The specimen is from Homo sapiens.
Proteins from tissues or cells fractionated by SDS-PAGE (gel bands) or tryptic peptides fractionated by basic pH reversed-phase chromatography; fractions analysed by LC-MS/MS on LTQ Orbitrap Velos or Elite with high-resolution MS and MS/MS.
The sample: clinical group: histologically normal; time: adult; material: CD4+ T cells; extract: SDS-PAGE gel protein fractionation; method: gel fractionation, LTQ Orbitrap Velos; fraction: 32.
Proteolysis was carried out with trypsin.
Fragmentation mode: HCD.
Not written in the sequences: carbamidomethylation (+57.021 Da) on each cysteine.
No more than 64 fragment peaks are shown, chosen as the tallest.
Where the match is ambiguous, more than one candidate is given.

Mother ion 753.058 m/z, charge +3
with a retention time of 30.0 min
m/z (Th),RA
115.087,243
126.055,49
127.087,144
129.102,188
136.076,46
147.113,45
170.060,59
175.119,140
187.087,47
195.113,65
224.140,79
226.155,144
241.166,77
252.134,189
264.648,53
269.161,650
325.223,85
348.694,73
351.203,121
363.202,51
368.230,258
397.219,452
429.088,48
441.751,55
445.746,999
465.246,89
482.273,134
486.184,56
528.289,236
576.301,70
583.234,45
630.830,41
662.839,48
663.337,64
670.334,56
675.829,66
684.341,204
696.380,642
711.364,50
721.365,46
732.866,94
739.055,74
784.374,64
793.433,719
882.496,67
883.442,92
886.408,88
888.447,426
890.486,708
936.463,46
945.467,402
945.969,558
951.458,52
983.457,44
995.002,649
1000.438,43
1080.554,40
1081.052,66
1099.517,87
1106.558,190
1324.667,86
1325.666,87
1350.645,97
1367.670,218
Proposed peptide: (carb)-PKVNPFRPGDSEPPPAPGAQR - 99%
Monoisotopic mass: 2256.1400 Da; Bonds covered: 10 of 20; Source protein: Zyxin (ZYX, Q15942); Position in protein: 34-54; Order taken from the database: P1-K2, P5-R7, P8-D10, S11-E12, P15-A16, P17-Q20
Marked peaks: 445.746: y9^2+ | 793.433: y8 | 890.486: y9 | 269.161: b2 | 995.002: y19^2+ | 696.380: y7 | 945.969: y18^2+ isotope | 397.219: y8^2+ | 888.447: y17^2+ | 945.467: y18^2+ | 368.230: b3 | 528.289: y5 | 1367.670: b12 | 684.341: b12^2+ | 1106.558: y11 | 252.134: b2-NH3 | 175.119: y1 | 482.273: b4 | 351.203: b3-NH3 | 1350.645: b12-NH3 | 732.866: b13^2+ | 465.246: b4-NH3 | 241.166: a2 | 348.694: y7^2+ | 576.301: b10^2+ | 882.496: b7 | 675.829: b12-NH3^2+ | 195.113: int. PP | 486.184: int. PGDSE | 670.334: int. PFRPGD | 441.751: b7^2+ | 264.648: y5^2+ | 363.202: int. PPPA | 936.463: y18-H2O^2+ | 583.234: int. PGDSEP